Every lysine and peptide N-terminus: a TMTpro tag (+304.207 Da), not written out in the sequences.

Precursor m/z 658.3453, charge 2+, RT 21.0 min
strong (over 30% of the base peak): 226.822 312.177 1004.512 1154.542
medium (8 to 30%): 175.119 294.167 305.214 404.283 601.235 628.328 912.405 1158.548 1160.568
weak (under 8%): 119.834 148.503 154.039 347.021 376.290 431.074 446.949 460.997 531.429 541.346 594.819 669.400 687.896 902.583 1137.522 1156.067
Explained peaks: 175.12 y1 +R; 312.18 y2 +H; 912.41 y7; 404.28 b1 +V; 541.35 b2 +H; 669.40 b3 +Q; 1004.51 b6 +GYD; 294.17 y2-H2O; 376.29 a1; 305.21 whole tag
Peptide call: VHQGYDHR [98%]
Mods: only the fixed ones; Monoisotopic mass: 1314.6754 Da; Precursor error: +0.5 ppm; Intensity explained: 48%; Bonds covered: 5 of 7; Measured neutral mass: 1314.676 Da; Residues whose order the peaks leave open: G4-D6

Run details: Proteins were subjected to digestion with trypsin. Spectra from Orbitrap Fusion Lumos.